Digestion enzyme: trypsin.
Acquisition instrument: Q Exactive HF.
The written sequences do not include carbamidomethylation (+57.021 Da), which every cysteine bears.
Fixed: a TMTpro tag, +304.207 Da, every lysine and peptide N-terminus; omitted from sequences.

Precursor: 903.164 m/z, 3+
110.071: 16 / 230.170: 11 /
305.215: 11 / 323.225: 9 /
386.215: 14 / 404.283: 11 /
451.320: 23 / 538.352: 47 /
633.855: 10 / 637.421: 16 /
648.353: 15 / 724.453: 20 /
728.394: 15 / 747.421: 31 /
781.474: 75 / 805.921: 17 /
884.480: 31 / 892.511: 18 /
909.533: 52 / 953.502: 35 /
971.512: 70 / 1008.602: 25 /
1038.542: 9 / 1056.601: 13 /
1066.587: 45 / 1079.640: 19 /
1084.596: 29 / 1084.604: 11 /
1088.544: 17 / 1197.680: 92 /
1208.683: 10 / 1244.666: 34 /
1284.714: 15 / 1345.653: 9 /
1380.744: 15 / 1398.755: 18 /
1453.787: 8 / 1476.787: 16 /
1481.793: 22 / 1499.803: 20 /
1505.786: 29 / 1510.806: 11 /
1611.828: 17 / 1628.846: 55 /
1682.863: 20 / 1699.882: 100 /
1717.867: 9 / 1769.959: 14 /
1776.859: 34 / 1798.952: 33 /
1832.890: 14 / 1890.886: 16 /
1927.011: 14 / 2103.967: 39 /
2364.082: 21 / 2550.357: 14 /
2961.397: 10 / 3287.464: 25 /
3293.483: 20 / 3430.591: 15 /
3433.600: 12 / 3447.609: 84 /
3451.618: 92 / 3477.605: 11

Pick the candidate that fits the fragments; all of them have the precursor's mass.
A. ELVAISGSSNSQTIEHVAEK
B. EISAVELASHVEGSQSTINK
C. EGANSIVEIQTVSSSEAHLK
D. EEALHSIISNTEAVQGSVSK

Candidate D, EEALHSIISNTEAVQGSVSK.

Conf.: 0.99
Annotated peaks:
mz,ion
451.320,y1 +K
538.352,y2 +S
637.421,y3 +V
724.453,y4 +S
781.474,y5 +G
909.533,y6 +Q
1008.602,y7 +V
1079.640,y8 +A
1208.683,y9 +E
1510.806,y12 +SNT
747.421,b4
884.480,b5 +H
971.512,b6 +S
1084.596,b7 +I
1197.680,b8 +I
1284.714,b9 +S
1398.755,b10 +N
1499.803,b11 +T
1628.846,b12 +E
1699.882,b13 +A
1798.952,b14 +V
1927.011,b15 +Q
892.511,y6-NH3
953.502,b6-H2O
1066.587,b7-H2O
633.855,b9-H2O²⁺
1380.744,b10-H2O
1481.793,b11-H2O
1611.828,b12-NH3
805.921,b12-H2O²⁺
1682.863,b13-NH3
1056.601,a7
110.071,Imm-H
305.215,whole tag